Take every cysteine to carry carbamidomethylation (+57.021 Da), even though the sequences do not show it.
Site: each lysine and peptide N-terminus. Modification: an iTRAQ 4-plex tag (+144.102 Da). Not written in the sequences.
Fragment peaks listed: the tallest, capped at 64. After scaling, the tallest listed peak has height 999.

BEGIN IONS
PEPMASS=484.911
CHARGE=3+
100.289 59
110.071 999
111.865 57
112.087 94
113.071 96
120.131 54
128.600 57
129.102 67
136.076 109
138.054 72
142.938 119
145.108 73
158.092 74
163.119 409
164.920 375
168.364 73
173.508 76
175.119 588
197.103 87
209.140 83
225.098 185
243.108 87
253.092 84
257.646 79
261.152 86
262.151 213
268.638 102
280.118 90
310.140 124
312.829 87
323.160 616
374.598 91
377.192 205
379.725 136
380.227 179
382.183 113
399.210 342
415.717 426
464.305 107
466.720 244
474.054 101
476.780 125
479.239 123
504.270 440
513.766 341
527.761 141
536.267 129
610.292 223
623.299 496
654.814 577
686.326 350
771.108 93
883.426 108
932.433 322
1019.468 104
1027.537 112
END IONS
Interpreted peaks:
imm. H 110.07
imm. R-NH3 112.09
imm. Y 136.08
intact tag 145.11
y1-NH3 158.09
y1 175.12
int. SH-CO 197.10
int. SH 225.10
b3²⁺ 261.15
y2 262.15
y4²⁺ 268.64
int. PPD 310.14
y3-NH3 382.18
y3 399.21
b6²⁺ 415.72
y8²⁺ 466.72
p-NH3³⁺ 479.24
b3-NH3 504.27
b8²⁺ 527.76
y4 536.27
y5 623.30
y8 932.43
Peptide matches:
  YGRPPDSHHSR: firm, 99%
Modified residues: only the fixed ones
Backbone bonds with an ion: 6 of 10
Protein match: Serine/arginine-rich splicing factor 2 (Srsf2, Q62093)
Protein positions: 92-102
Measured neutral mass: 1451.711 Da

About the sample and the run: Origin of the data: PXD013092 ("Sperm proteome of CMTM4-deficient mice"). In terms of species, the sample is from Mus musculus. Experimental condition: material: sperm; itraq mix: Cmtm4 knockout and wild type. Proteolysis: trypsin. Instrument | Q Exactive.